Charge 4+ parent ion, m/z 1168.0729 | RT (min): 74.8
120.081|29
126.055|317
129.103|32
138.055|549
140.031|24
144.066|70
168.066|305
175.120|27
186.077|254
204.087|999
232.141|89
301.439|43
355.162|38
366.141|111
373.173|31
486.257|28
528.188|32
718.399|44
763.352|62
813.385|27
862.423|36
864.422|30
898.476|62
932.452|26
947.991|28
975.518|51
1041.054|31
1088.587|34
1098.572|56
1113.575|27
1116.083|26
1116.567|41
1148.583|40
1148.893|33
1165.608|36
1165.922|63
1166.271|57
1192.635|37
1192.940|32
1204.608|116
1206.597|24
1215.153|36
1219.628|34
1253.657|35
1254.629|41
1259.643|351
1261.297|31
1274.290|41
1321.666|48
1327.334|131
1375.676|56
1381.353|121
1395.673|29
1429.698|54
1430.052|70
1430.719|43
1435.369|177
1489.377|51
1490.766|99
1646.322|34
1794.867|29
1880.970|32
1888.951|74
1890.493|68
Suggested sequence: EGSVIPTQRPN[+1095.3966]TTLWVSSGQPLHLIVSLSEDGR [90%]
Molecular formula: C198H322N48O81 | Calculated monoisotopic mass: 4668.2553 Da | Mass error: +1.5 ppm | Matched intensity: 65% | Cleavages seen: 9 of 32 | Protein: Lysosomal alpha-glucosidase isoform X1 (gaa2, A0A8M3AXU8) | Location: 835-867 | Protein's organism: Danio rerio | Neutral mass: 4668.262 Da | Order not shown by the fragments: E1-V4, P6-Q20, P21-H23, S27-D31
Fragment annotation: 138.055 is oxonium HexNAc fragment; 144.066 is oxonium HexNAc fragment; 168.066 is oxonium HexNAc-2H2O; 175.120 is y1; 186.077 is oxonium HexNAc-H2O; 204.087 is oxonium HexNAc; 232.141 is y2; 355.162 is b4-H2O; 366.141 is oxonium HexHexNAc; 373.173 is b4; 486.257 is b5; 528.188 is oxonium Hex2HexNAc; 718.399 is y13²⁺; 763.352 is y7; 862.423 is y8; 975.518 is y9; 1088.587 is y10; 1259.643 is Y1³⁺; 1327.334 is Y2³⁺; 1381.353 is Y3³⁺; 1435.369 is Y4³⁺; 1489.377 is Y5³⁺; 1888.951 is Y1²⁺

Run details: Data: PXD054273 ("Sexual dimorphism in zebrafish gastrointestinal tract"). Species: Danio rerio. Recorded for this sample: material: gastrointestinal tract. The proteins were cleaved with trypsin. Instrument: Q Exactive HF (fragmentation by HCD).